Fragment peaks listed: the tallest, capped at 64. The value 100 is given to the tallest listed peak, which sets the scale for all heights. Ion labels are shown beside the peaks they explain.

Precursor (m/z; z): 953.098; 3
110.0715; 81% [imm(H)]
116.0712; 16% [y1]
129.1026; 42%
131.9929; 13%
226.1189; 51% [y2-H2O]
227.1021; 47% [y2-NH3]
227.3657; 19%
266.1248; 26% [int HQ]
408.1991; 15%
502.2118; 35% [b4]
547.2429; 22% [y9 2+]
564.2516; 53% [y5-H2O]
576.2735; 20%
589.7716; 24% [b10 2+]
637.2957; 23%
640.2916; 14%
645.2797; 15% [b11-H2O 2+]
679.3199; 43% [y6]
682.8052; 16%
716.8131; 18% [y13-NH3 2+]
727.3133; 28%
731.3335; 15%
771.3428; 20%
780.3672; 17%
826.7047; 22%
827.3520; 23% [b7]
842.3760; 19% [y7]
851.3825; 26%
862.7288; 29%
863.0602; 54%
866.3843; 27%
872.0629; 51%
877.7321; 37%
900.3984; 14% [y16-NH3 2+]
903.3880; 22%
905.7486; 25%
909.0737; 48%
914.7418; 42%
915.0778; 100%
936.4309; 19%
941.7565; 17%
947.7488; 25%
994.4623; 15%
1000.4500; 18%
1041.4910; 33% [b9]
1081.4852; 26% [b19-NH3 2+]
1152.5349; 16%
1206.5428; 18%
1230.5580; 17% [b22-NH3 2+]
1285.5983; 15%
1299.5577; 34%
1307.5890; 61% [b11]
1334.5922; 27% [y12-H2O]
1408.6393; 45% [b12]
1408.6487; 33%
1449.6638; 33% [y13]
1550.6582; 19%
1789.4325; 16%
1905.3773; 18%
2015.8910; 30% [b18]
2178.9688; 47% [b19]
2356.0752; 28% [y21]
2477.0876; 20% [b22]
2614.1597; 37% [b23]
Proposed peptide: KEEDSHTTLHETPTTGNHYPSNHQP
ID confidence: confident, 99%
Chemical formula: C120H177N37O45; Theoretical neutral mass: 2856.2699 Da; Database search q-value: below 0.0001; Source protein: Phospholipid phosphatase 1 (PLPP1, O14494); Organism: Homo sapiens; Residues whose order the peaks leave open: K1-D4, S5-T7, T8-L9, P13-G16, N17-H18, P20-N22

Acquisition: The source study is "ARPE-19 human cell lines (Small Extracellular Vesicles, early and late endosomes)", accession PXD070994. The sample was prepared from Homo sapiens. Sample conditions: strain: ARPE-19; material: late endosomes; genotype: wild type. The sample was digested using trypsin. MS instrument: Q Exactive HF.